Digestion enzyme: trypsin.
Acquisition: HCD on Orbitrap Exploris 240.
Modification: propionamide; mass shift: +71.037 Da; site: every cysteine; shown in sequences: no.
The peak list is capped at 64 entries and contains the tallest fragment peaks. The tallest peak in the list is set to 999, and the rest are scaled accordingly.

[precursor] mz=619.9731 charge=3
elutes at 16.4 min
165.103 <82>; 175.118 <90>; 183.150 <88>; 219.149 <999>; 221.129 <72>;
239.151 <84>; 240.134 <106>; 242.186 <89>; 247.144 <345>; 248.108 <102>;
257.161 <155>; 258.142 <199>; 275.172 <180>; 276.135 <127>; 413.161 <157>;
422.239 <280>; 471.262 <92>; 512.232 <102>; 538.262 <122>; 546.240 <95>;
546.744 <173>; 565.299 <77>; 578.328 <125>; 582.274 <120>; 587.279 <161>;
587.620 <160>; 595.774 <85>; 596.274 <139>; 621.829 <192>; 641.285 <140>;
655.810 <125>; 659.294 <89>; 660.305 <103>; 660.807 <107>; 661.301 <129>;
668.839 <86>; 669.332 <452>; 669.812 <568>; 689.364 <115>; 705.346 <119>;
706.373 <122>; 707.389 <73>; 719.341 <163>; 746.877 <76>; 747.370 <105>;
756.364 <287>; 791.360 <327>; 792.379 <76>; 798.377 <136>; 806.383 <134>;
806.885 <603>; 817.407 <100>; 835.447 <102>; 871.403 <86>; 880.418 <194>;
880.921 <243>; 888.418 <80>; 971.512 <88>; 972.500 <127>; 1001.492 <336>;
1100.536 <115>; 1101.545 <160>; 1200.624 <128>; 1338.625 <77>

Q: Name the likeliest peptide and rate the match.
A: {"VFTCHVEHQQGVFQK": "99%"}

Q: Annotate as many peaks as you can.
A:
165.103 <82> none; 175.118 <90> none; 183.150 <88> none; 219.149 <999> a2; 221.129 <72> none;
239.151 <84> none; 240.134 <106> none; 242.186 <89> none; 247.144 <345> b2; 248.108 <102> none;
257.161 <155> y2-H2O; 258.142 <199> y2-NH3; 275.172 <180> y2; 276.135 <127> none; 413.161 <157> TCH internal;
422.239 <280> y3; 471.262 <92> none; 512.232 <102> none; 538.262 <122> none; 546.240 <95> none;
546.744 <173> none; 565.299 <77> none; 578.328 <125> y5; 582.274 <120> none; 587.279 <161> none;
587.620 <160> none; 595.774 <85> none; 596.274 <139> none; 621.829 <192> none; 641.285 <140> b5-H2O;
655.810 <125> none; 659.294 <89> b5; 660.305 <103> b11-H2O^2; 660.807 <107> b11-H2O^2 iso1; 661.301 <129> none;
668.839 <86> y11^2; 669.332 <452> none; 669.812 <568> none; 689.364 <115> y6-NH3; 705.346 <119> none;
706.373 <122> none; 707.389 <73> none; 719.341 <163> none; 746.877 <76> none; 747.370 <105> none;
756.364 <287> none; 791.360 <327> none; 792.379 <76> b13^2; 798.377 <136> none; 806.383 <134> y13^2;
806.885 <603> none; 817.407 <100> y7-NH3; 835.447 <102> none; 871.403 <86> y14-NH3^2; 880.418 <194> none;
880.921 <243> none; 888.418 <80> none; 971.512 <88> y8; 972.500 <127> none; 1001.492 <336> none;
1100.536 <115> y9; 1101.545 <160> none; 1200.624 <128> none; 1338.625 <77> none

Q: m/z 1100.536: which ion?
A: It is y9 at m/z 1100.536: the last 9 residues (EHQQGVFQK), charge 1+.

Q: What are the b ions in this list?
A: b2, b5 and b13.